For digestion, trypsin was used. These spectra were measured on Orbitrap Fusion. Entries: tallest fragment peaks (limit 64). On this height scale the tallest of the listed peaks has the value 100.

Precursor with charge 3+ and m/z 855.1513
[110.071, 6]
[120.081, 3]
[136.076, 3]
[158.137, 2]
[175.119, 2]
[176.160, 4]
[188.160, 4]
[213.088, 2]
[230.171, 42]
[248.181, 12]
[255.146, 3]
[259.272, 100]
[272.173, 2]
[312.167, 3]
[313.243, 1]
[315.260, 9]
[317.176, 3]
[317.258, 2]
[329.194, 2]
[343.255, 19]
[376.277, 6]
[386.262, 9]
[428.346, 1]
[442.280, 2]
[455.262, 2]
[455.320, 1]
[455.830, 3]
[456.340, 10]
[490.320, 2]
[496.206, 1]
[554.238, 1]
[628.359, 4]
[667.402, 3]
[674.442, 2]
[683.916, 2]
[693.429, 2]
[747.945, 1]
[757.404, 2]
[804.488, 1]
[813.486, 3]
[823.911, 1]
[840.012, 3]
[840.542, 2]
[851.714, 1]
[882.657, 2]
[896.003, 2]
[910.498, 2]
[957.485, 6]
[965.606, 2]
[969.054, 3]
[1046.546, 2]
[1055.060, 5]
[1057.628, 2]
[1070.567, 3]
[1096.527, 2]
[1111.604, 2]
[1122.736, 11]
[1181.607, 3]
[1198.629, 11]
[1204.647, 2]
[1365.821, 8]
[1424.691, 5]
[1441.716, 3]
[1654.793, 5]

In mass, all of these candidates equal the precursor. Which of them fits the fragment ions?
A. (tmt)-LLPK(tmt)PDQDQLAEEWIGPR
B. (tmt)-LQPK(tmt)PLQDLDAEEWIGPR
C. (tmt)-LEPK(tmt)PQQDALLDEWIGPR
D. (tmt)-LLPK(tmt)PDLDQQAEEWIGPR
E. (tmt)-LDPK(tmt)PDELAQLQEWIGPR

Option A, (tmt)-LLPK(tmt)PDQDQLAEEWIGPR.

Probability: 99%
Matched peaks: {"175.12": "y1", "230.17": "whole tag", "255.15": "y2-NH3", "272.17": "y2", "312.17": "y3-NH3", "315.26": "a1", "329.19": "y3", "343.26": "b1", "428.35": "a2", "442.28": "y4", "455.83": "b4++", "456.34": "b2", "628.36": "y5", "667.40": "internal-PK(tmt)PD", "757.40": "y6", "957.49": "y8", "1070.57": "y9", "1122.74": "b6", "1181.61": "y10-NH3", "1198.63": "y10", "1365.82": "b8", "1424.69": "y12-NH3", "1441.72": "y12"}